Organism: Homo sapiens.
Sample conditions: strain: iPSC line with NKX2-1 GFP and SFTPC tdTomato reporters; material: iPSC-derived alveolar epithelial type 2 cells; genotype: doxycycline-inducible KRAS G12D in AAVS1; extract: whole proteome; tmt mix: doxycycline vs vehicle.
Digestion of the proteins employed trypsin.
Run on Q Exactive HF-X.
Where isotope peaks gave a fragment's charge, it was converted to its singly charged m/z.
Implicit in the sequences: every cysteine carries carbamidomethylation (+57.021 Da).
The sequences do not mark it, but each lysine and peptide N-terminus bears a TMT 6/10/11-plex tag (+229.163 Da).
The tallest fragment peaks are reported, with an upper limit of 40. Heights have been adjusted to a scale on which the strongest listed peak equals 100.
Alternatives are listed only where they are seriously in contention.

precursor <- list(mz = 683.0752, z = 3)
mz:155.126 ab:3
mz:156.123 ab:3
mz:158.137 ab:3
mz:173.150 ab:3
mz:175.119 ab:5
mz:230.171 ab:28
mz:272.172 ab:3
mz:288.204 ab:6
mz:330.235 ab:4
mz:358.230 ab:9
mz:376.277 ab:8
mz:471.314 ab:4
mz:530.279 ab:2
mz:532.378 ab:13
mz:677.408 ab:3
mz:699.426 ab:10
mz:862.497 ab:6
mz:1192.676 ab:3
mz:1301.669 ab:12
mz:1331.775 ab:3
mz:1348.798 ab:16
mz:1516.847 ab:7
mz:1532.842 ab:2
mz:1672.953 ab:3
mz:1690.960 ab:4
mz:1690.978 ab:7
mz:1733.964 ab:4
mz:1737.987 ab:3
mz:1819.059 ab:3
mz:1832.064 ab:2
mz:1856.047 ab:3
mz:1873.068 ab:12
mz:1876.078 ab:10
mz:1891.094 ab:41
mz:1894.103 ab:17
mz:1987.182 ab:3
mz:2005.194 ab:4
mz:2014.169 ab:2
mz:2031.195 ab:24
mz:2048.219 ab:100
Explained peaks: 230.171 whole tag; 1348.798 y7; 532.378 y2; 699.426 b4; 358.230 b1; 376.277 y1; 862.497 y5; 471.314 b2; 330.235 a1; 677.408 p-NH3+++; 1331.775 y7-NH3; 1672.953 y10-NH3
Best match: QLIDKETNDRK [0.99]
Monoisotopic mass: 2046.2042 Da | Error: -0.2 ppm | From protein: Desmoplakin (DSP, P15924) | Protein positions: 1488-1498 | Residues whose order the peaks leave open: I3-D4, K5-E6, T7-D9